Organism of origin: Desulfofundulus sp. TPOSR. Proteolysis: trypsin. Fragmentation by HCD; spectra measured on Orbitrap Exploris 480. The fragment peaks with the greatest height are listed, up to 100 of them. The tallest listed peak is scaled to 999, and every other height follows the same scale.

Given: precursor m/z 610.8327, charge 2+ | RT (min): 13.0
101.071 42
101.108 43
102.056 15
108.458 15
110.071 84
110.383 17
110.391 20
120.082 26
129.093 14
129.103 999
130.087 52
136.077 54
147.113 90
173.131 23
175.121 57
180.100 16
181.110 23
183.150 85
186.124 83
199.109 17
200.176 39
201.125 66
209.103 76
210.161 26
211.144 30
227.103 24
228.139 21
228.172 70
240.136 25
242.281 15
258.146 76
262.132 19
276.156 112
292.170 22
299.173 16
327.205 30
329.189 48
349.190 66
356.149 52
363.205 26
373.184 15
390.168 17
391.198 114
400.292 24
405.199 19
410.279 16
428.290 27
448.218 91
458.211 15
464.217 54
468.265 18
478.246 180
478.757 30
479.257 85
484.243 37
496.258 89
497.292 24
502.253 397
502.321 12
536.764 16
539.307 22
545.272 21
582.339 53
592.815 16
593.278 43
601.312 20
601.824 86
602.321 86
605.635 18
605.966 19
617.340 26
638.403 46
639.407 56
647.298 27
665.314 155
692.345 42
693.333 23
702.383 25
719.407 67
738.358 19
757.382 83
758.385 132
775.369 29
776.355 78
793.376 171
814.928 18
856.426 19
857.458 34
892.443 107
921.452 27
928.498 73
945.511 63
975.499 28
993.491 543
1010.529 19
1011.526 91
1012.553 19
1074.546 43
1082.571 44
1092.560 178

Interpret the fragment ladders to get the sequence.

Precursor m/z = 610.8327, charge = 2+, neutral mass = 1219.651 Da.

In the y series, reading runs from the C-terminus and begins at water plus a proton (19.018):
y1 147.113: +128.095 = K
y2 276.156: +129.043 = E
y3 405.199: +129.043 = E
y4 502.253: +97.054 = P
y5 665.314: +163.061 = Y
y6 793.376: +128.062 = Q
y7 892.443: +99.067 = V
y8 993.491: +101.048 = T
y9 1092.560: +99.069 = V
Last y ion to MH+: 128.10 = K

Reading the b ions from the N-terminus, with a proton (1.007) as the start:
b2 228.172: +227.165 = a gap that may be K + V (this step gives no order)
b4 428.290: +200.118 = a gap that may be L/I + S, or T + V (this step gives no order)
b6 719.407: +291.117 = a gap that may be Q + Y (this step gives no order)
b8 945.511: +226.104 = a gap that may be E + P (this step gives no order)
b9 1074.546: +129.035 = E
The gap from the last b ion to the whole peptide (MH+, less water) is 128.10, which corresponds to K

The sequence assigned to this spectrum is KVTVQYPEEK, and its computed mass is 1219.645 Da.

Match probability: 99%
Ions assigned: 101.071 [imm(Q)] | 101.108 [a1] | 102.056 [imm(E)] | 129.103 [y1-H2O] | 130.087 [y1-NH3] | 136.077 [imm(Y)] | 147.113 [y1] | 199.109 [PE-CO internal] | 200.176 [a2] | 201.125 [VT internal] | 210.161 [b2-H2O] | 211.144 [b2-NH3] | 227.103 [PE internal] | 228.172 [b2] | 258.146 [y2-H2O] | 276.156 [y2] | 356.149 [PEE internal] | 390.168 [YPE internal] | 391.198 [VQY internal] | 400.292 [a4] | 405.199 [y3] | 410.279 [b4-H2O] | 428.290 [b4] | 484.243 [y4-H2O] | 502.253 [y4] | 601.824 [prec-H2O++] | 602.321 [prec-NH3++] | 665.314 [y5] | 702.383 [b6-NH3] | 719.407 [b6] | 775.369 [y6-H2O] | 776.355 [y6-NH3] | 793.376 [y6] | 892.443 [y7] | 945.511 [b8] | 993.491 [y8] | 1074.546 [b9] | 1092.560 [y9]